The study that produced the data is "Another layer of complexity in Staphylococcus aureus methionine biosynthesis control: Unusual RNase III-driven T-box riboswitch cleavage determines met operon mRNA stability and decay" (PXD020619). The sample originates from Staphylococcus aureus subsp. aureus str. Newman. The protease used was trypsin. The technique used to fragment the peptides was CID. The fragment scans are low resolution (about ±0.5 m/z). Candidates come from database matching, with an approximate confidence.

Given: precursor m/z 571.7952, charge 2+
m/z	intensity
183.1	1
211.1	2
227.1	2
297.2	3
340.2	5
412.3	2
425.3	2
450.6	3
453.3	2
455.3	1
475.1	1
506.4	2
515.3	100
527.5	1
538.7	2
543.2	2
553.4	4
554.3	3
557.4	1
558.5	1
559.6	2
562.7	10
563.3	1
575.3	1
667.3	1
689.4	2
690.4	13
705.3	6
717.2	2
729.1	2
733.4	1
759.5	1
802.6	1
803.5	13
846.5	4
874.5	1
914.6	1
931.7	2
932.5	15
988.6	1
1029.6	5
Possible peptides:
#1 LPEIDYDAAK(+8) (prob. 99%)
Molecular formula: C45[13C]6H79N9[15N]2O18
Monoisotopic mass: 1141.5747 Da
Error: +1.0 ppm
Intensity explained: 76%
Bond coverage: 6 of 9
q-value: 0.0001
Source protein: ATP-dependent zinc metalloprotease FtsH (ftsH, A0A0H3KEJ6)
Order not fixed by the main ion series: D5-Y6, A8-K10
Peak identities: {"y3": 297.2, "b3": 340.2, "y4": 412.3, "y9-H2O++": 506.4, "y9++": 515.3, "precursor-H2O++": 562.7, "y6": 690.4, "y7": 803.5, "b7": 846.5, "y8": 932.5, "y9": 1029.6}